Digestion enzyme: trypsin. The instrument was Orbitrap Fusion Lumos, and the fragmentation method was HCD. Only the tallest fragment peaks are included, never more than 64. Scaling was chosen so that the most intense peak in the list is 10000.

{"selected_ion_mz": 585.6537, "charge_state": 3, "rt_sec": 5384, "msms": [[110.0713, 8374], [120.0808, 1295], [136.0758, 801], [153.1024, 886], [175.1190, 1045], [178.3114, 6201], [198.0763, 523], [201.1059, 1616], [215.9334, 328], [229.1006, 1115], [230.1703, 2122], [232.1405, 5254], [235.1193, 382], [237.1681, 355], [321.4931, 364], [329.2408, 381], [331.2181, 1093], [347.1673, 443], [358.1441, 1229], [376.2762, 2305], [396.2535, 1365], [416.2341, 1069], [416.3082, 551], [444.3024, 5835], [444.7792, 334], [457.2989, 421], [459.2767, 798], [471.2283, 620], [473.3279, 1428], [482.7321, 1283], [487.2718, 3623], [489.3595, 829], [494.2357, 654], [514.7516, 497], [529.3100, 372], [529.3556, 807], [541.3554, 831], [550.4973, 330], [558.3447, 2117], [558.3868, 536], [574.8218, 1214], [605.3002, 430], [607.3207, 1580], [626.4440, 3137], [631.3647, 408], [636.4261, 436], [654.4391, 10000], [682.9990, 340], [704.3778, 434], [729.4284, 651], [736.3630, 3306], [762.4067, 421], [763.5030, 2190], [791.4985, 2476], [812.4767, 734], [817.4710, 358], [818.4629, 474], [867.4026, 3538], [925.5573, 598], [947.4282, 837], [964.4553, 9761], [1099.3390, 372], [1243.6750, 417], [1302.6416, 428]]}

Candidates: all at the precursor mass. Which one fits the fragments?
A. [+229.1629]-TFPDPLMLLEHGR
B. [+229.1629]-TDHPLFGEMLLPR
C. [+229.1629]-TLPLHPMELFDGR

Option C: [+229.1629]-TLPLHPMELFDGR. Totals of matched b and y ions: 4 for A, 2 for B and 19 for C.

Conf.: 99%
Peak assignments:
* 175.1190 = y1
* 232.1405 = y2
* 347.1673 = y3
* 494.2357 = y4
* 607.3207 = y5
* 736.3630 = y6
* 867.4026 = y7
* 964.4553 = y8
* 482.7321 = y8^2
* 331.2181 = b1
* 444.3024 = b2
* 541.3554 = b3
* 654.4391 = b4
* 791.4985 = b5
* 396.2535 = b5^2
* 444.7792 = b6^2
* 574.8218 = b8^2
* 631.3647 = b9^2
* 762.4067 = b11^2
* 947.4282 = y8-17
* 636.4261 = b4-18
* 416.3082 = a2
* 626.4440 = a4
* 763.5030 = a5
* 201.1059 = internal-PM-28
* 229.1006 = internal-PM
* 235.1193 = internal-HP
* 358.1441 = internal-PME
* 471.2283 = internal-PMEL
* 110.0713 = imm. H
* 120.0808 = imm. F
* 230.1703 = cleaved tag